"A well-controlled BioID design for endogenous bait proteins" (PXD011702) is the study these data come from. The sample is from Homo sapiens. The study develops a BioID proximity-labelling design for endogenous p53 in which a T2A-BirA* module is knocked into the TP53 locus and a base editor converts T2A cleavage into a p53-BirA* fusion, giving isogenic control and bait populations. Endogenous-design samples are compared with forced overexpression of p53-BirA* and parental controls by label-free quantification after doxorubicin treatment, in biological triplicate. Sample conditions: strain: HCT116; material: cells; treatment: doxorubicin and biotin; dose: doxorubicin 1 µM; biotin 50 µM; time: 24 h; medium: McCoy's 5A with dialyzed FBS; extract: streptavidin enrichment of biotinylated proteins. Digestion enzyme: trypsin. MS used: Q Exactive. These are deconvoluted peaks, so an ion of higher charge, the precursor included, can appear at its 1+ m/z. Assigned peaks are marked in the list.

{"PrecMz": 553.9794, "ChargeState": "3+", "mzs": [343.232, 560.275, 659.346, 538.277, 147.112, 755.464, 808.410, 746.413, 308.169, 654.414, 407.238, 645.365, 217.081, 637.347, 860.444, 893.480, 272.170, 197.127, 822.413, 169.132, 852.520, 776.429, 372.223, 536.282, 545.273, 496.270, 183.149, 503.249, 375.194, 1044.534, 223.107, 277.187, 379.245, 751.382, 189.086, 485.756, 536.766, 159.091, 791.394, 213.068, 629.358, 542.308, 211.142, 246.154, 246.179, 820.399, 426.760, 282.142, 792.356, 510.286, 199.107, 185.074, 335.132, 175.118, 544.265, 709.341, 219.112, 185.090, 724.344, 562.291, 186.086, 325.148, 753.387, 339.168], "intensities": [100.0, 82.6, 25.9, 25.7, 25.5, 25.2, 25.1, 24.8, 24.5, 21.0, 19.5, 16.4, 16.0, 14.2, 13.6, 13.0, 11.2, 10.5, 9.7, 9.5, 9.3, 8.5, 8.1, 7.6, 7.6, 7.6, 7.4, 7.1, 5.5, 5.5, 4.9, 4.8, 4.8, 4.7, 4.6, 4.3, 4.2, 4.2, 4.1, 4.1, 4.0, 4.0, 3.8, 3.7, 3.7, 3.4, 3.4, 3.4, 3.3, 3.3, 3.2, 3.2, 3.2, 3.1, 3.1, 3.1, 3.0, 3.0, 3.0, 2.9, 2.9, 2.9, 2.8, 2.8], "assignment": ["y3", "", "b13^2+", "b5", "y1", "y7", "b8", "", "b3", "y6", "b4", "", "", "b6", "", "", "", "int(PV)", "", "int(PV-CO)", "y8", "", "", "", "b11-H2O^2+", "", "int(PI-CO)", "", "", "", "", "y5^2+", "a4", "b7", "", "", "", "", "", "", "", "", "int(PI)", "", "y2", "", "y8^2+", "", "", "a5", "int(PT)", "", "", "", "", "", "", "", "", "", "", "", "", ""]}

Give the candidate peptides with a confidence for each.
LGHVMVNGPTTPIPVK (prob. 99%)